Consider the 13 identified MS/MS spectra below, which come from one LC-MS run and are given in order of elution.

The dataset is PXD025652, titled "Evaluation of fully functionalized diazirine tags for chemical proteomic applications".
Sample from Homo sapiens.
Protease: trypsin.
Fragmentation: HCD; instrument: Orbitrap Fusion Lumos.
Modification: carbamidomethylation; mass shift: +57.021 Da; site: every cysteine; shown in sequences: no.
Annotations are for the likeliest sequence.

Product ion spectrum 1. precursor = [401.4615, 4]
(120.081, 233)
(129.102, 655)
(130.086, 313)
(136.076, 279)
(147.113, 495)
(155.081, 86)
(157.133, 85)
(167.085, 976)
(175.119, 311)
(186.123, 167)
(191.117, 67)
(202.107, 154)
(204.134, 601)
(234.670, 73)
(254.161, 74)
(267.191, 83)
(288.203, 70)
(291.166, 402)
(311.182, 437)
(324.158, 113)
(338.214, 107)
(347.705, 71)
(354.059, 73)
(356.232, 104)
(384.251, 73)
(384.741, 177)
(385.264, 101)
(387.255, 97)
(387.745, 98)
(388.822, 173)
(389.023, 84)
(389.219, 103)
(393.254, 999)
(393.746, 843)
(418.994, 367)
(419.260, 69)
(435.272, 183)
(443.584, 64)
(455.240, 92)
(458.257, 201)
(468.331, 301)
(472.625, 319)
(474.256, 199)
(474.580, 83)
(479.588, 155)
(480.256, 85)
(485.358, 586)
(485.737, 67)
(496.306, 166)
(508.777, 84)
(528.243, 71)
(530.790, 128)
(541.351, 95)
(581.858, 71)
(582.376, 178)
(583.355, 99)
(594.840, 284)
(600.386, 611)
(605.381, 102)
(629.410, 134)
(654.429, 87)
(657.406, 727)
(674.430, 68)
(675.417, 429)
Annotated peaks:
- y1 +R, 175.119
- y2 +L, 288.203
- y3 +F, 435.272
- y5 +GL, 605.381
- y13+++, 474.256
- b11++, 528.243
- a2, 155.081
- Imm-F, 120.081
Suggested sequence: [-17.0265]-QASGRPHGSHGLFLR, good
Mods: cyclisation to pyroglutamate on the N-terminus
Organism: Homo sapiens
Order not fixed by the main ion series: Q1-A2, S3-H10

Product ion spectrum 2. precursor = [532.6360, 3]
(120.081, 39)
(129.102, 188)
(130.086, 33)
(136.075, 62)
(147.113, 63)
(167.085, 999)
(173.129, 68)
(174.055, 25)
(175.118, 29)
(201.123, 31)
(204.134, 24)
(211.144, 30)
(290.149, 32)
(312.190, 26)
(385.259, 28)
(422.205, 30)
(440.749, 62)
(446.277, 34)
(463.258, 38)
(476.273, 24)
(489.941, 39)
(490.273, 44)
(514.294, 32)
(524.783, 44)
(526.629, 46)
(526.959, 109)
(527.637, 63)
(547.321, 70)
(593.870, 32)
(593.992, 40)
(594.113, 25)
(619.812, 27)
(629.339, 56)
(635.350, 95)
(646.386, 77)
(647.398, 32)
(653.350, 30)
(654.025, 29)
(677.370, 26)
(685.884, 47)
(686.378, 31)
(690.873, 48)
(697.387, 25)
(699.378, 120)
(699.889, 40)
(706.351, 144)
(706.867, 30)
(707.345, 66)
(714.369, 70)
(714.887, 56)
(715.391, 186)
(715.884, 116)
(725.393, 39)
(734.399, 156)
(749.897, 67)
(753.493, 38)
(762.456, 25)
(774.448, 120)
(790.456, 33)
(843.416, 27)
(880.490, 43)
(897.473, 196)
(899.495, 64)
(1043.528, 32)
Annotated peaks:
- y1 +K, 147.113
- y2 +G, 204.134
- y5 +TGT, 463.258
- y7 +GW, 706.351
- y8 +H, 843.416
- y8++, 422.205
- y10 +SL, 1043.528
- y12++ +TL, 629.339
- y13++ +L, 685.884
- y14++ +P, 734.399
- b7, 753.493
- b14++, 725.393
- y1-H2O, 129.102
- y1-NH3, 130.086
- y13-NH3++, 677.370
- b6-NH3++, 312.190
- p-H2O+++, 526.629
- p-NH3+++, 526.959
Suggested sequence: KPLTLSLHGWTGTGK, firm
Mods: none
Organism: Homo sapiens
Order not fixed by the main ion series: T4-L5, S6-L7, G9-W10, T11-T13

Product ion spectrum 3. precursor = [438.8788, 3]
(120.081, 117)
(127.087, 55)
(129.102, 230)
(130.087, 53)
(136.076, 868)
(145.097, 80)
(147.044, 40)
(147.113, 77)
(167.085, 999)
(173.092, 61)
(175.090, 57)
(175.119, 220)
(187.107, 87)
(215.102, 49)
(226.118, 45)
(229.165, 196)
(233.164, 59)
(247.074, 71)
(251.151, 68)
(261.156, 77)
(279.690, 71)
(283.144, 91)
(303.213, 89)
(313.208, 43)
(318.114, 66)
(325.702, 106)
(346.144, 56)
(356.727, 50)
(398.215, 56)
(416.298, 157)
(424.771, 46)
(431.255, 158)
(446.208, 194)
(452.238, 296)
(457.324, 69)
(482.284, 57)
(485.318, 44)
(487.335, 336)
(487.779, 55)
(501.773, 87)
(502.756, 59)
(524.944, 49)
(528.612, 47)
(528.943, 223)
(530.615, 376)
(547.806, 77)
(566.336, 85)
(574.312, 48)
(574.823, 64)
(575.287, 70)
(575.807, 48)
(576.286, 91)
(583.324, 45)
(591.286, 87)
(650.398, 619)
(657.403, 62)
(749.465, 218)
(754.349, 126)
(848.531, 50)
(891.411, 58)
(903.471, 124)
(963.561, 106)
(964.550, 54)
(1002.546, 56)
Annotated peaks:
- y1 +K, 147.113
- y2 +N, 261.156
- y5 +SGW, 591.286
- y6 +Y, 754.349
- y7 +H, 891.411
- y7++, 446.208
- y8++ +I, 502.756
- y9++ +F, 576.286
- y1-H2O, 129.102
- y1-NH3, 130.087
- a2, 283.144
- int(FIH), 398.215
- Imm-F, 120.081
- Imm-Y, 136.076
Suggested sequence: YFIHYSGWNK, firm
Mods: none
Organism: Homo sapiens
Order not fixed by the main ion series: S6-W8

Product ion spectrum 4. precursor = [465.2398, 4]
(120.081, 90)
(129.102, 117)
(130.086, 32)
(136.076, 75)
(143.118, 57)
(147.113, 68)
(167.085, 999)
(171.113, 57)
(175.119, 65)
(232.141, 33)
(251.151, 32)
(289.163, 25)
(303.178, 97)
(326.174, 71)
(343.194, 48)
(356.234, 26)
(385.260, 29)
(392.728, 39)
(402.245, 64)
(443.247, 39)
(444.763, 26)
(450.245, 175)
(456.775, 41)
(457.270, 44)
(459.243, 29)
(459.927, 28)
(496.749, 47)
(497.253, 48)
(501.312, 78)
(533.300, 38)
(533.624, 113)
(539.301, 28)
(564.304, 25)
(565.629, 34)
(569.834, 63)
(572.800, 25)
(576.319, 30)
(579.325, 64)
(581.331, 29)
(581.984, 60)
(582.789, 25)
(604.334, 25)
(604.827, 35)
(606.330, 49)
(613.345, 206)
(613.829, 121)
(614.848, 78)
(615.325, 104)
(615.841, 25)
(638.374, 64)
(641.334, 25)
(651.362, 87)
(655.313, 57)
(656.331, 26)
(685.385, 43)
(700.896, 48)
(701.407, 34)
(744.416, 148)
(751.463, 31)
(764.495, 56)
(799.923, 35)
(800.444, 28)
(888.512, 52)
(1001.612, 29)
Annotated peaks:
- y1 +R, 175.119
- y2 +G, 232.141
- y3 +A, 303.178
- y4 +F, 450.245
- y6 +GV, 606.330
- b9++, 496.749
- b12++ +PYG, 655.313
- Imm-F, 120.081
- Imm-Y, 136.076
- b9++ isotope, 497.253
Suggested sequence: GRKFYGPEGPYGVFAGR, good
Mods: none
Organism: Homo sapiens
Order not fixed by the main ion series: G1-G9, P10-Y11
Likely also present: LGAQSVYHLHIHVLGGR/4 at m/z 465.01, with b2 171.113, y3 289.163, y4 402.245, y5 501.312, y6 638.374, y8 888.512

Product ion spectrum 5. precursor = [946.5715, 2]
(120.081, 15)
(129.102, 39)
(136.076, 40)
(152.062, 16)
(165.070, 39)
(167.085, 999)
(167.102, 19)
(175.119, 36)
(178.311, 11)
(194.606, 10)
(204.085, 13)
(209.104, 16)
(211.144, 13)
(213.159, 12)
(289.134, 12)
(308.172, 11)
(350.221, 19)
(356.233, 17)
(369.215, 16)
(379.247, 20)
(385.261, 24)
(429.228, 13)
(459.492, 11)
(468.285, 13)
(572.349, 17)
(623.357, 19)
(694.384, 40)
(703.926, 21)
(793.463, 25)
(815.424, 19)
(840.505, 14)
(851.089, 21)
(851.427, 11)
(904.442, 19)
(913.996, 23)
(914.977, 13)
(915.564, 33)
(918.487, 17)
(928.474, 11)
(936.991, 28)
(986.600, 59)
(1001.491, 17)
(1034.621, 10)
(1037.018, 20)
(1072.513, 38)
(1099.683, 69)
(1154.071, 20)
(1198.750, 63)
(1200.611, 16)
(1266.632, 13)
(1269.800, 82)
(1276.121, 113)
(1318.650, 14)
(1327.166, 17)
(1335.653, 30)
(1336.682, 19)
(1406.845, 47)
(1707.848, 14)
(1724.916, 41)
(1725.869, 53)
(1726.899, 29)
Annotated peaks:
- y1 +R, 175.119
- y9, 915.564
- y10 +A, 986.600
- y11 +L, 1099.683
- y12 +V, 1198.750
- y13 +A, 1269.800
- y14 +H, 1406.845
- y14++, 703.926
- y17++ +SSV, 840.505
- b2 +LV, 213.159
- b6, 623.357
- b7 +A, 694.384
- b8 +V, 793.463
- b4-H2O, 369.215
- b5-H2O, 468.285
- int(VHA), 308.172
Suggested sequence: LVSSVHAVLATGSGIVIIR, good
Mods: none
Organism: Homo sapiens
Order not fixed by the main ion series: L1-V2, S3-V5, T11-I18

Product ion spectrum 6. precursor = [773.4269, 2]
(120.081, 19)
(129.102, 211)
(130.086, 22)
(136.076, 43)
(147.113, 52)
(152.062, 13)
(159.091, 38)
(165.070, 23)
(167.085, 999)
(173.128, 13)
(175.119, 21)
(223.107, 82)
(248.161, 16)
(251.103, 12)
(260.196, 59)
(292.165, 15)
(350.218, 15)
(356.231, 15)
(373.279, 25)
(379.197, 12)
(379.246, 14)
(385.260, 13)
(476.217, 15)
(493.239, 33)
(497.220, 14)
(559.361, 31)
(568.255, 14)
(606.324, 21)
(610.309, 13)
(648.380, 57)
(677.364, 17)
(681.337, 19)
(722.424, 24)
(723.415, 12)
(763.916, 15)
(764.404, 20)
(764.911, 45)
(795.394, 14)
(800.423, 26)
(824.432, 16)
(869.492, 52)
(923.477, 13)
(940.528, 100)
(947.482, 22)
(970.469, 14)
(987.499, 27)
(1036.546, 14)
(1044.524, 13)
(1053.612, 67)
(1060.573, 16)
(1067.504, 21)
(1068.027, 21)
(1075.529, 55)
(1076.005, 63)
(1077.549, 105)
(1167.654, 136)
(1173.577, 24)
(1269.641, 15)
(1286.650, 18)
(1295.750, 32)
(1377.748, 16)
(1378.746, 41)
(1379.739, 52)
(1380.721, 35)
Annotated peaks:
- y1 +K, 147.113
- y2 +L, 260.196
- y3 +I, 373.279
- y4 +W, 559.361
- y5 +Y, 722.424
- y6 +F, 869.492
- y7 +A, 940.528
- y8 +L, 1053.612
- y9 +N, 1167.654
- y10 +K, 1295.750
- y10++, 648.380
- b2 +SY, 251.103
- b3 +K, 379.197
- b4 +N, 493.239
- b5 +L, 606.324
- b6 +A, 677.364
- b7 +F, 824.432
- b8 +Y, 987.499
- b9 +W, 1173.577
- b10 +I, 1286.650
- y1-H2O, 129.102
- y1-NH3, 130.086
- b4-NH3, 476.217
- b8-NH3, 970.469
- b10-NH3, 1269.641
- a2, 223.107
- p-NH3++, 764.911
- int(KNL), 356.231
- int(FYW), 497.220
- int(AFYW), 568.255
- Imm-F, 120.081
- Imm-Y, 136.076
- Imm-W, 159.091
Suggested sequence: SYKNLAFYWILK, firm
Mods: none
Organism: Homo sapiens
Order not fixed by the main ion series: S1-Y2

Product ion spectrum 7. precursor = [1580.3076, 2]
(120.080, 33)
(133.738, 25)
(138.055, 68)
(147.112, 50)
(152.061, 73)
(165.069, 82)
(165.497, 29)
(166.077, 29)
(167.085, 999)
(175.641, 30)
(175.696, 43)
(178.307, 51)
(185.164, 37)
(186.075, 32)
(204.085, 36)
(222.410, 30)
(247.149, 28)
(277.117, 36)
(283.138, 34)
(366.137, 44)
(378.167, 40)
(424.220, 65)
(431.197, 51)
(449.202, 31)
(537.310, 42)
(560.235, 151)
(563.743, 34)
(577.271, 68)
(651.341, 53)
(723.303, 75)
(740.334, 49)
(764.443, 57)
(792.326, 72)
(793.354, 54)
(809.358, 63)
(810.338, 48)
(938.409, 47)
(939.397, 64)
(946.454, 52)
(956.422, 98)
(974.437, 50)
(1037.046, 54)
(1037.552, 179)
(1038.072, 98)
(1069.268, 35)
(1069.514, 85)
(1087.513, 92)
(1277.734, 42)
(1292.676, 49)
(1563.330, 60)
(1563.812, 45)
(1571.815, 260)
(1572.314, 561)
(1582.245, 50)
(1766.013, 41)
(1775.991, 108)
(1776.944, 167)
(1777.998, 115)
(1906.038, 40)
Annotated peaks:
- y1 +K, 147.112
- y3 +NY, 424.220
- y4 +L, 537.310
- y5 +N, 651.341
- y6 +I, 764.443
- y11, 1277.734
- y16, 1775.991
- y19++ +PAE, 1037.046
- b5, 577.271
- b6 +Y, 740.334
- b8 +SF, 974.437
- b9 +I, 1087.513
- b3-H2O, 283.138
- b4-NH3, 431.197
- b5-NH3, 560.235
- b6-NH3, 723.303
- b7-H2O, 809.358
- b7-NH3, 810.338
- b8-H2O, 956.422
- b9-H2O, 1069.514
- p-NH3++, 1571.815
- int(TFE), 378.167
- Imm-F, 120.080
- p-NH3++ isotope, 1572.314
Suggested sequence: QATFEYSFIPAEPMGGRPFGLVINLNYK, good
Mods: none
Organism: Homo sapiens
Order not fixed by the main ion series: Q1-E5, S7-F8, P10-E12, P13-R17, P18-V22, N26-Y27

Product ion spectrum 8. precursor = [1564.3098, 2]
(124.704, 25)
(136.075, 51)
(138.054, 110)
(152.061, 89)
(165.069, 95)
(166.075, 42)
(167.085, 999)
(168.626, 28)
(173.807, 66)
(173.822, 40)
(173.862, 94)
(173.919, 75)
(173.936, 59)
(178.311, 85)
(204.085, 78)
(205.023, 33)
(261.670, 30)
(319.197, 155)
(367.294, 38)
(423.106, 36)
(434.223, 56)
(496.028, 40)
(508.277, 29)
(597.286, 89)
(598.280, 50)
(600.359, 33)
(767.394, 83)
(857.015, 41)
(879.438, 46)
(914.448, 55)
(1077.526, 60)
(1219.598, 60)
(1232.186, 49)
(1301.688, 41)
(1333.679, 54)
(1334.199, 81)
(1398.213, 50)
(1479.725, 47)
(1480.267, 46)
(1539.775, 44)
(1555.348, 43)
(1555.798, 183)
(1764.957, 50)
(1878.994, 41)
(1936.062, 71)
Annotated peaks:
- y3 +TAK, 319.197
- y4 +D, 434.223
- y5 +Y, 597.286
- y7 +GI, 767.394
- y8 +F, 914.448
- y9 +Y, 1077.526
- y11 +AA, 1219.598
- y15, 1764.957
- b8, 879.438
- p-NH3++, 1555.798
- Imm-Y, 136.075
Suggested sequence: GLYQGFNVSVQGIIIYRAAYFGIYDTAK, good
Mods: none
Organism: Homo sapiens
Order not fixed by the main ion series: G1-V8, S9-I13, I14-R17, G22-I23, T26-K28

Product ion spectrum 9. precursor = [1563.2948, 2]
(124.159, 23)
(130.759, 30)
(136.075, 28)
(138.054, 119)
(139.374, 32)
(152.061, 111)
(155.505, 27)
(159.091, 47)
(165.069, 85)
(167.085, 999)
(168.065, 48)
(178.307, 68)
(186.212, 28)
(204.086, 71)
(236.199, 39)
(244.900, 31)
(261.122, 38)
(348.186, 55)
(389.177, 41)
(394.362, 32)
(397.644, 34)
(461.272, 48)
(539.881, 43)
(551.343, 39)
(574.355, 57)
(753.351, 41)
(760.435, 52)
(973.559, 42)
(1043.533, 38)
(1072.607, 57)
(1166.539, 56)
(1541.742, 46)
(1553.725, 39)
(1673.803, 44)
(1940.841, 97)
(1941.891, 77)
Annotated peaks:
- y6, 753.351
- y11, 1166.539
- y18, 1940.841
- b3 +ALY, 348.186
- b4 +L, 461.272
- b5 +L, 574.355
- b6 +W, 760.435
- b8 +VN, 973.559
- b9 +V, 1072.607
- Imm-Y, 136.075
- Imm-W, 159.091
Suggested sequence: ALYLLWVNVLGPWFTADSGTPAPEHNEK, good
Mods: none
Organism: Homo sapiens
Order not fixed by the main ion series: A1-Y3, V7-N8, G11-D17, S18-A22, P23-K28

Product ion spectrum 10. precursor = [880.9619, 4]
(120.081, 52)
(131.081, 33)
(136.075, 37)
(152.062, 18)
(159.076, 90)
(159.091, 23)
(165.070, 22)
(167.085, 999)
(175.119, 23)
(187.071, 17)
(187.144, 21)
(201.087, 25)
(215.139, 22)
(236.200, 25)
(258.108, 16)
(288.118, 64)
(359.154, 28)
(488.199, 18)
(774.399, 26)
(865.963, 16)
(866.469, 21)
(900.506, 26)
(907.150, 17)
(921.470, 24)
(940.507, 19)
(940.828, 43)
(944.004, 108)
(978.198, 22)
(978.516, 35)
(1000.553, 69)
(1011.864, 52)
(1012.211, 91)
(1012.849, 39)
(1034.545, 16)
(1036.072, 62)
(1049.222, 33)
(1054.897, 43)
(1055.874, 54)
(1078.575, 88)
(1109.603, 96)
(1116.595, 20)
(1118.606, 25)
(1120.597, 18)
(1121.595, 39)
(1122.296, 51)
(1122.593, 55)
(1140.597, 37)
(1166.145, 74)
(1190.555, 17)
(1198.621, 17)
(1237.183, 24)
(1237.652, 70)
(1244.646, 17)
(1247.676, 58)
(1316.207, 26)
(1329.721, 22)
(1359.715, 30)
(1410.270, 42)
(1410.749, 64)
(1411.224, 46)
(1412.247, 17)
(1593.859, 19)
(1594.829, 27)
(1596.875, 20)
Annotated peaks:
- y1 +R, 175.119
- y5, 774.399
- y6 +F, 921.470
- y7 +L, 1034.545
- y12++, 865.963
- y14++ +GV, 944.004
- y15++ +L, 1000.553
- y16++ +A, 1036.072
- y17++ +F, 1109.603
- y18++ +L, 1166.145
- y19++ +Y, 1247.676
- y20++ +H, 1316.207
- y21++ +S, 1359.715
- y22++ +T, 1410.270
- y22+++, 940.507
- y23+++ +I, 978.198
- y24+++ +T, 1011.864
- y25+++ +E, 1054.897
- y26+++ +A, 1078.575
- y27+++ +E, 1121.595
- y28+++ +G, 1140.597
- b2 +TG, 159.076
- b3 +E, 288.118
- b4 +A, 359.154
- b5 +E, 488.199
- b11, 1190.555
- a2, 131.081
- int(GEA), 258.108
- Imm-F, 120.081
- Imm-Y, 136.075
- Imm-W, 159.091
- y12++ isotope, 866.469
Suggested sequence: TGEAETITSHYLFALGVYRTLYLFNWIWR, good
Mods: none
Organism: Homo sapiens
Order not fixed by the main ion series: G16-V17, Y18-Y22, N25-W28

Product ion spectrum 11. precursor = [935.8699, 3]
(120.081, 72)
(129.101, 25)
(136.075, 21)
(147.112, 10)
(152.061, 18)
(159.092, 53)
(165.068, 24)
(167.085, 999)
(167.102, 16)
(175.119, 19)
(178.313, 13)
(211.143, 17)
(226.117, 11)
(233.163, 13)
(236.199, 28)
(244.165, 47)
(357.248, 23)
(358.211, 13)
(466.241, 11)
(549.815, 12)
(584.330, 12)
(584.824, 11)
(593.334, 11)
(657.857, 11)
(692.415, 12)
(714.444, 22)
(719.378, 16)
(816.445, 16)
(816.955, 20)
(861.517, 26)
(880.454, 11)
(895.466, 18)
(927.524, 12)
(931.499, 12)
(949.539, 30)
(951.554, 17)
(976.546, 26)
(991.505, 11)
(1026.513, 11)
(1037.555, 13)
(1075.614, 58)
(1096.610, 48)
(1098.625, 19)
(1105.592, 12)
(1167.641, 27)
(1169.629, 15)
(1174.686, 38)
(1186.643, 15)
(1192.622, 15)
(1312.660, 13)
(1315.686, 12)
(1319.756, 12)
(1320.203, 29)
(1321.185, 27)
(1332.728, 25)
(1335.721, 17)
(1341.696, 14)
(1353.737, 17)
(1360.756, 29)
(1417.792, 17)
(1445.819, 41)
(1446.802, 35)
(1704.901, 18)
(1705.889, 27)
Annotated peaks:
- y1 +K, 147.112
- y2 +P, 244.165
- y3 +L, 357.248
- y6 +PLF, 714.444
- y7 +F, 861.517
- y8 +D, 976.546
- y9 +V, 1075.614
- y10 +V, 1174.686
- y11 +W, 1360.756
- b9, 951.554
- b10 +F, 1098.625
- b10++, 549.815
- b11++ +S, 593.334
- b12 +F, 1332.728
- b13 +L, 1445.819
- b14++ +W, 816.445
- b11-H2O, 1167.641
- b11-H2O++, 584.330
- b11-NH3++, 584.824
- b12-NH3, 1315.686
- b12-H2O++, 657.857
- b18-H2O++, 1037.555
- a2, 129.101
- int(FPL), 358.211
- Imm-F, 120.081
- Imm-W, 159.092
Suggested sequence: GVVLRDPTLFSFLWVVDFPLFLPK, good
Mods: none
Organism: Homo sapiens
Order not fixed by the main ion series: G1-L9, P19-F21

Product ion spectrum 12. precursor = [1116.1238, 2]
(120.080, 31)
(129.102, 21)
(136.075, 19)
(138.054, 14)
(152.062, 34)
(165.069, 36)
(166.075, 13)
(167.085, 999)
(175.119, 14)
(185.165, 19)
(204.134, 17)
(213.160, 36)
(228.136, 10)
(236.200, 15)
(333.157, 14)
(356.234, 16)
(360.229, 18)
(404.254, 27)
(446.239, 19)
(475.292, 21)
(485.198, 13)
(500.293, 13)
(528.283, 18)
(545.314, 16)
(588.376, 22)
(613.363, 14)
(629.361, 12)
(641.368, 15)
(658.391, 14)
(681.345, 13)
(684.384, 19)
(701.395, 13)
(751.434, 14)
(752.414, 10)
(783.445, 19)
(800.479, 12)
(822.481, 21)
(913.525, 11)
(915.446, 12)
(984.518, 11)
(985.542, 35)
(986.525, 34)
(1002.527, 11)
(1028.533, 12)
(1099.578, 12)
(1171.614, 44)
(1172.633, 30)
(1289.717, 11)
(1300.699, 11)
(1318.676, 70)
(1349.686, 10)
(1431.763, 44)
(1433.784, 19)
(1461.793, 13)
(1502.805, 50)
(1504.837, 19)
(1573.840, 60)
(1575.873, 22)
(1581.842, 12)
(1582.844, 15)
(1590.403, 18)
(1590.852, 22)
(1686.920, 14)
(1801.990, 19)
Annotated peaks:
- y2 +GK, 204.134
- y4 +SL, 404.254
- y5 +A, 475.292
- y6 +L, 588.376
- y7 +Y, 751.434
- y8 +A, 822.481
- y9 +Y, 985.542
- y10 +W, 1171.614
- y11 +F, 1318.676
- y12 +L, 1431.763
- y13 +A, 1502.805
- y14 +A, 1573.840
- y15 +L, 1686.920
- b2 +VL, 213.160
- b3 +F, 360.229
- b5 +AN, 545.314
- b6 +L, 658.391
- b8 +AA, 800.479
- y1-H2O, 129.102
- b5-NH3, 528.283
- b6-NH3, 641.368
- b8-NH3, 783.445
- a2, 185.165
- int(FAN), 333.157
- int(LFAN), 446.239
- Imm-F, 120.080
- Imm-Y, 136.075
Suggested sequence: VLFANLAALFWYAYLASLGK, good
Mods: none
Organism: Homo sapiens
Order not fixed by the main ion series: V1-L2, A4-N5, S17-L18, G19-K20

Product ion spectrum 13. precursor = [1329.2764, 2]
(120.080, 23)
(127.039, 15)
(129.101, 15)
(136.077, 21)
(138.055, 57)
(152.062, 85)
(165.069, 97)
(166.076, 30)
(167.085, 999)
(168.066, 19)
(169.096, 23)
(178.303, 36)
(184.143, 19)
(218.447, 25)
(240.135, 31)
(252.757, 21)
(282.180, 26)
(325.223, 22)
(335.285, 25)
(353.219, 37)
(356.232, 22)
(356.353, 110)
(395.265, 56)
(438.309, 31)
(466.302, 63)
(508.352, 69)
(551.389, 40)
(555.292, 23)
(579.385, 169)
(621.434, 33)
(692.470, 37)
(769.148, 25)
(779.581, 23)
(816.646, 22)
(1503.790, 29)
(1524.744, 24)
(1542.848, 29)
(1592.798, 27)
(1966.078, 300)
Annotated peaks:
- y14, 1542.848
- y19, 1966.078
- b2 +AP, 169.096
- b3 +A, 240.135
- b4 +L, 353.219
- b5 +L, 466.302
- b6 +L, 579.385
- b7 +I, 692.470
- a4, 325.223
- a5, 438.309
- a6, 551.389
- int(PAL), 282.180
- int(PALL), 395.265
- int(PALLL), 508.352
- int(PALLLI), 621.434
- Imm-F, 120.080
Suggested sequence: APALLLIPAALASFILAFGTGVEFVR, good
Mods: none
Organism: Homo sapiens
Order not fixed by the main ion series: A1-P2, P8-A12, S13-R26